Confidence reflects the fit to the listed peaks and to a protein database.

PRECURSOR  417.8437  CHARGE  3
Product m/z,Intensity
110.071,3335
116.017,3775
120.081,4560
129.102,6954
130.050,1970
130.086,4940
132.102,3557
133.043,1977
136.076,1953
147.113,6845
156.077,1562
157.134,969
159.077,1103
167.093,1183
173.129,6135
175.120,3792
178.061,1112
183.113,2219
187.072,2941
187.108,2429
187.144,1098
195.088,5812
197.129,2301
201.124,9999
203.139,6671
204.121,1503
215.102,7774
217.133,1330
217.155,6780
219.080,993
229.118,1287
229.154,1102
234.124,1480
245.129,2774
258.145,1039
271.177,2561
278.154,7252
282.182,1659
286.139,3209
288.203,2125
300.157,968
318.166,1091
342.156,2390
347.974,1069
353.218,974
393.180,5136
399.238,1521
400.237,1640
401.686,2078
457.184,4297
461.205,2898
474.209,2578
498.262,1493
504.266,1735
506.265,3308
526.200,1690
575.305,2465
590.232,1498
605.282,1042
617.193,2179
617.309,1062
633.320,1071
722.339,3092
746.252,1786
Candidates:
1. GHFDC(cam)EIDMK (99%)
Calculated monoisotopic mass: 1250.5060 Da
Mass error: +2.6 ppm
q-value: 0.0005
From protein: adenosylhomocysteinase (ahcy, Q803T5)
Residues: 301-310
Organism: Danio rerio
Measured neutral mass: 1250.509 Da
Annotated peaks: y1+ = 147.113 | y2+ = 278.154 | y3+ = 393.180 | y4+ = 506.265 | b2+ = 195.088 | b3+ = 342.156 | b4+ = 457.184 | b6+ = 746.252 | y1-H2O+ = 129.102 | y1-NH3+ = 130.086 | a2+ = 167.093 | immonium H = 110.071 | immonium F = 120.081 | immonium C(cam) = 133.043

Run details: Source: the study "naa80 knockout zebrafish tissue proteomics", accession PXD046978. Species of origin: Danio rerio. Conditions of this sample: material: gut; genotype: wild type. Digested with trypsin. Note that the data were acquired on Orbitrap Exploris 480 with HCD fragmentation.